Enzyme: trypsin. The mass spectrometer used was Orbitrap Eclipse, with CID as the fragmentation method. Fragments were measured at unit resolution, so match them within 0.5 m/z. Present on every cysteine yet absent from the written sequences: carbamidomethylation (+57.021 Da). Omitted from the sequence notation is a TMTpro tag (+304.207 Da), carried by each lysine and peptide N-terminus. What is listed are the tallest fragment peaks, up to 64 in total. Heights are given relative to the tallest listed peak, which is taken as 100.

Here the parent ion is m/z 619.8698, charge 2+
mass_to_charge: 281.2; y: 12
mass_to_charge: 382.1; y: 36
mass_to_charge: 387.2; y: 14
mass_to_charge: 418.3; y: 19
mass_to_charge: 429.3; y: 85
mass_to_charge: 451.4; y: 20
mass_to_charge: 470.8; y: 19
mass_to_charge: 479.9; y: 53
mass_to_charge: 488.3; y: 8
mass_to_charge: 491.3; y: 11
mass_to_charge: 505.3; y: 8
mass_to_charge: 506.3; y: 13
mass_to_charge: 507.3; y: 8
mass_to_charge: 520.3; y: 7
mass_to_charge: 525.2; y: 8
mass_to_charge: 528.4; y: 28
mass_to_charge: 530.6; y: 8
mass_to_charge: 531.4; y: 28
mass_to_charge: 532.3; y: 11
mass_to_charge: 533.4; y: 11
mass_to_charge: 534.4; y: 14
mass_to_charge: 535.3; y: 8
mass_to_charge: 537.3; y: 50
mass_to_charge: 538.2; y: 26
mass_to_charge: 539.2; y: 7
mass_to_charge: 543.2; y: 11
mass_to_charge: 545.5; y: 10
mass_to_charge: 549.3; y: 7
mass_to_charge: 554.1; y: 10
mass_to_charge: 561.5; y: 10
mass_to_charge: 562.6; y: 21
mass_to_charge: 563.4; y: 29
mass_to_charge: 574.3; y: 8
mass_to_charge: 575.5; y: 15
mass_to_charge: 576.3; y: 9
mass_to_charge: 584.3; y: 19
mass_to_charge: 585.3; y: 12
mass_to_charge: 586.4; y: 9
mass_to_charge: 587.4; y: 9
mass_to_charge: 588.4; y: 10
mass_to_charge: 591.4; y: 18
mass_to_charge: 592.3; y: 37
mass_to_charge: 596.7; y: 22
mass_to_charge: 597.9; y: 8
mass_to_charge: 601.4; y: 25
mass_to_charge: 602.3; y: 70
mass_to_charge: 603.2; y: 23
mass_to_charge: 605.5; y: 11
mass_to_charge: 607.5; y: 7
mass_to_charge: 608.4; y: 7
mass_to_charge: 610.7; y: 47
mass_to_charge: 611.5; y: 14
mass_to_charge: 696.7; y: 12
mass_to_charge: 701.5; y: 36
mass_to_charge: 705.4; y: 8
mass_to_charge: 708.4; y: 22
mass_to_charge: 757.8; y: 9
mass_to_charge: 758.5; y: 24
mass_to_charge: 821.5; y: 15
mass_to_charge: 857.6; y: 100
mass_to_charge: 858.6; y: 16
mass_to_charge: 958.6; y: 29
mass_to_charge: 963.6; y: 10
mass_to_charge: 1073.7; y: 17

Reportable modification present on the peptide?
No reportable modification.

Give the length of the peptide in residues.
Residue count: 9.

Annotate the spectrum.
- 281.2: y2
- 382.1: y3
- 418.3: b1
- 520.3: y5-H2O
- 531.4: b2
- 532.3: b2 isotope
- 588.4: b3
- 610.7: parent-H2O 2+
- 701.5: b4
- 708.4: y7
- 758.5: b5
- 821.5: y8
- 857.6: b6
- 858.6: b6 isotope
- 958.6: b7
- 1073.7: b8

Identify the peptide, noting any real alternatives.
{"LLGLGVTDF": "firm"}

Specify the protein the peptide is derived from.
Myosin-14 (MYH14, Q7Z406), residues 403 to 411.

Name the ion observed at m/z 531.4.
It is b2 at m/z 531.4: the first 2 residues (LL), charge 1+.

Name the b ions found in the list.
b1, b2, b3, b4, b5, b6, b7 and b8.